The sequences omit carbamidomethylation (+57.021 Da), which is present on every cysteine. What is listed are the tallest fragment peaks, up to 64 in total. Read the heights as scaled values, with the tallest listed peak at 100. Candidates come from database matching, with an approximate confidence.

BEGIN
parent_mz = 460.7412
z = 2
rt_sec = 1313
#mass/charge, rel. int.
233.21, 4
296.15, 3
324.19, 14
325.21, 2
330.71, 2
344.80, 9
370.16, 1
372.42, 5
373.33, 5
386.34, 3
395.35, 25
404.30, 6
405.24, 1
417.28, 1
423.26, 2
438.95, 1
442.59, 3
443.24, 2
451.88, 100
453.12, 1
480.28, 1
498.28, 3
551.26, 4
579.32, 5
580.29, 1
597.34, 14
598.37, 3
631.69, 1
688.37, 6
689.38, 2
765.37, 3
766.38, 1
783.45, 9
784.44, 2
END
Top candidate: HWVGAHTL [almost certain]
Modifications: none
Elemental formula: C43H61N13O10
Precursor error: +1.5 ppm
Explained intensity: 85%
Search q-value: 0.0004
Source protein: N-acetylmuramoyl-L-alanine amidase (PGLYRP2, Q96PD5)
Location: 464-471
Taxon: Homo sapiens
Residues whose order the peaks leave open: G4-A5, T7-L8
Annotation: 233.21 (y2), 296.15 (a2), 324.19 (b2), 344.80 (b6^2+), 395.35 (a3 or b7^2+), 451.88 (p-H2O^2+), 498.28 (y5), 551.26 (b5), 579.32 (y6-H2O), 580.29 (y6-H2O M+1), 597.34 (y6), 598.37 (y6 M+1), 688.37 (b6), 689.38 (b6 M+1), 765.37 (y7-H2O), 766.38 (y7-H2O M+1), 783.45 (y7), 784.44 (y7 M+1)

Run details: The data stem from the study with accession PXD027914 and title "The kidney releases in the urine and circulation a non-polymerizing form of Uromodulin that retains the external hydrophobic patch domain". Species sampled: Homo sapiens. Conditions of this sample: method: Orbitrap Fusion Lumos, chymotrypsin digest, CID. Protease: chymotrypsin. The data were collected using CID fragmentation. Fragment m/z values are accurate only to about 0.5.